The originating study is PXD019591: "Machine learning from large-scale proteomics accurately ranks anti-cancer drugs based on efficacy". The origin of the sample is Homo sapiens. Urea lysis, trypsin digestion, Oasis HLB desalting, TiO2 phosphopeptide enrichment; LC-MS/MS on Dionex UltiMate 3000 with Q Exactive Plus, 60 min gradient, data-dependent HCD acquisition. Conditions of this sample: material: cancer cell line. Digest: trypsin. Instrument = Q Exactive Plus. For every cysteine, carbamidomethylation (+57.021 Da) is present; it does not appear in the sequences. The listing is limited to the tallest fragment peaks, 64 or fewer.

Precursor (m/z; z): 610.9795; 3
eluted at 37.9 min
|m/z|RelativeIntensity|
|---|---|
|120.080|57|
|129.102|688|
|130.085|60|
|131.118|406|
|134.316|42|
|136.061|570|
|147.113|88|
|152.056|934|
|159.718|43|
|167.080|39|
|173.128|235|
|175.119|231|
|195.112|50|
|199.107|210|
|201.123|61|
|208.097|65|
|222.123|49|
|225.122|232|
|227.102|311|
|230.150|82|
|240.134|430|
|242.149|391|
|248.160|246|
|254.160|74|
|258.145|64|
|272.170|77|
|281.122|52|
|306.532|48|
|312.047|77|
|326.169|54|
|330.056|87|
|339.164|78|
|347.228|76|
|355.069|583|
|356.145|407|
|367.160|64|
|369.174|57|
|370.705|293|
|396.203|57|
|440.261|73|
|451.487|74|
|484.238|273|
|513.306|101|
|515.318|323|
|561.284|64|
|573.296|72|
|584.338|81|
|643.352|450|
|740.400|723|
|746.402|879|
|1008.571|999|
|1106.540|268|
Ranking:
  IQPEEKPVEVS[+79.9663]PAVTK [90%]
Monoisotopic mass: 1829.9176 Da
Precursor mass error: -0.5 ppm
Intensity explained: 43%
Backbone bonds with an ion: 6 of 15
Protein: Spartin (SPART, Q8N0X7)
Position in protein: 460-475
Taxon: Homo sapiens
Precursor neutral mass: 1829.917 Da
Order not shown by the fragments: I1-Q2, P3-K6, P7-S11, P12-A13
Assigned peaks:
- 147.113: y1
- 248.160: y2
- 347.228: y3
- 515.318: y5
- 1106.540: y10
- 242.149: b2
- 129.102: y1-H2O
- 130.085: y1-NH3
- 230.150: y2-H2O
- 201.123: y4-NH3^2+
- 584.338: y6-H3PO4
- 1008.571: y10-H3PO4
- 746.402: y14-H3PO4^2+
- 225.122: b2-NH3
- 326.169: internal PVE
- 356.145: internal PEE
- 484.238: internal PEEK